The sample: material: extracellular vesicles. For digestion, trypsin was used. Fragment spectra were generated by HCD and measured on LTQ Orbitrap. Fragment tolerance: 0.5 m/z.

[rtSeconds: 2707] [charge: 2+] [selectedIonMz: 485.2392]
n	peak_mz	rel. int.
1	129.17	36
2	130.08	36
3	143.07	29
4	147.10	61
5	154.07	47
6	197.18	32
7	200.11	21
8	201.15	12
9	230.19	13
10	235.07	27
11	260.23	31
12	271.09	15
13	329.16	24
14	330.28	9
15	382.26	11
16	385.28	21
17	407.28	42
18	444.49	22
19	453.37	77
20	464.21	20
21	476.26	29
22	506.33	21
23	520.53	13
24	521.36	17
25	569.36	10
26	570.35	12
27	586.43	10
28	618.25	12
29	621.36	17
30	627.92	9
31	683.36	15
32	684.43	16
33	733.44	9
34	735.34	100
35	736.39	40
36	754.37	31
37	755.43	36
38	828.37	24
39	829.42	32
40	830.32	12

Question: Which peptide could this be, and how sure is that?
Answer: SM[+15.9949]NDVFLK
Probability: 0.99

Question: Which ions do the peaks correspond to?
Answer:
| m/z | ion |
|---|---|
| 147.10 | y1 |
| 260.23 | y2 |
| 407.28 | y3 |
| 506.33 | y4 |
| 621.36 | y5 |
| 735.34 | y6 |
| 235.07 | b2 |
| 464.21 | b4 |
| 129.17 | y1-18 |
| 476.26 | precursor-18(2+) |
| 736.39 | y6 M+1 |

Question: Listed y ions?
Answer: y1, y2, y3, y4, y5 and y6.

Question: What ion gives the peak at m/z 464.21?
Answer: m/z 464.21 corresponds to b4, i.e. the first 4 residues (SMND), charge 1+.

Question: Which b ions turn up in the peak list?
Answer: b2 and b4.